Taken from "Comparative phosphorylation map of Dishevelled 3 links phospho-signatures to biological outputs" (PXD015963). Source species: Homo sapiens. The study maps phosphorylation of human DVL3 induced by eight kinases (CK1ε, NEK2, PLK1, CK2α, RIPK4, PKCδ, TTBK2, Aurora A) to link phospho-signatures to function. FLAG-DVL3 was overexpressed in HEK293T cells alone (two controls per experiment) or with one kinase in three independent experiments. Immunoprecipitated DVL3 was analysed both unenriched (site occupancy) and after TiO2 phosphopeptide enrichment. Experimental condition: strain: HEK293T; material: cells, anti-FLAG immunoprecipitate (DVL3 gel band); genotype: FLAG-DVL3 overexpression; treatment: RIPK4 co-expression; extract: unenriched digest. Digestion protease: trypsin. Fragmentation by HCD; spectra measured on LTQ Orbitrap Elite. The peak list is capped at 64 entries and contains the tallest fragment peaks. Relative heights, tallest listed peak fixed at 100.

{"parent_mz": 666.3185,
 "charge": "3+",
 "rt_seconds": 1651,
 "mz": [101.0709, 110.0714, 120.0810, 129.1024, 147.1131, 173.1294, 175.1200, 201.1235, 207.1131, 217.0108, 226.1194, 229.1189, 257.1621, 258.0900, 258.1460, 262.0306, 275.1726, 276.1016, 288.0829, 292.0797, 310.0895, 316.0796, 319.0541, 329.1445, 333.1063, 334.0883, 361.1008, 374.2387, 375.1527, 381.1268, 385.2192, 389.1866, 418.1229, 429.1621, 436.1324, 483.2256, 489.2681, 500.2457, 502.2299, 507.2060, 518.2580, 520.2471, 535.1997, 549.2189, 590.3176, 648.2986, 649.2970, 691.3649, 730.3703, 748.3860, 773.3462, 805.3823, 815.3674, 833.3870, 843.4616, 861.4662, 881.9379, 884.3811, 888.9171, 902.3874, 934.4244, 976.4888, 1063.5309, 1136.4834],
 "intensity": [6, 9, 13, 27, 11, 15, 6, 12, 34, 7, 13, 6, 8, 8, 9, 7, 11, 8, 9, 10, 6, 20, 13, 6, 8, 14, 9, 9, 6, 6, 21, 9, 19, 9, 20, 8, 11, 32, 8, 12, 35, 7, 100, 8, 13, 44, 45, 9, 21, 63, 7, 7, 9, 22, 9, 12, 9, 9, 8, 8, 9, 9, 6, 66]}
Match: SFEREPSTSDLGTTDVQK, 0.99
Modifications: none
Explained intensity: 48%
Bond coverage: 14 of 17
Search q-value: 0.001
Protein: Receptor-interacting serine/threonine-protein kinase 4 (RIPK4, P57078)
Organism: Homo sapiens
Residues the ladder does not order: S1-F2, E3-R4, P6-S7
Labelled peaks: [(1136.4834, "b10"), (748.3860, "y7"), (649.2970, "b5"), (207.1131, "a2"), (129.1024, "y1-H2O"), (833.3870, "b7"), (730.3703, "y7-H2O"), (120.0810, "imm(F)"), (590.3176, "y5"), (861.4662, "y8"), (201.1235, "internal-DL-CO"), (275.1726, "y2"), (147.1131, "y1"), (489.2681, "y4"), (843.4616, "y8-H2O"), (815.3674, "b7-H2O"), (691.3649, "y6"), (934.4244, "b8"), (881.9379, "y16^2"), (374.2387, "y3"), (258.1460, "y2-NH3"), (976.4888, "y9"), (257.1621, "y2-H2O"), (502.2299, "b9-H2O^2"), (805.3823, "a7"), (520.2471, "b4"), (375.1527, "internal-GTTD"), (1063.5309, "y10"), (101.0709, "imm(Q)"), (229.1189, "internal-DL")]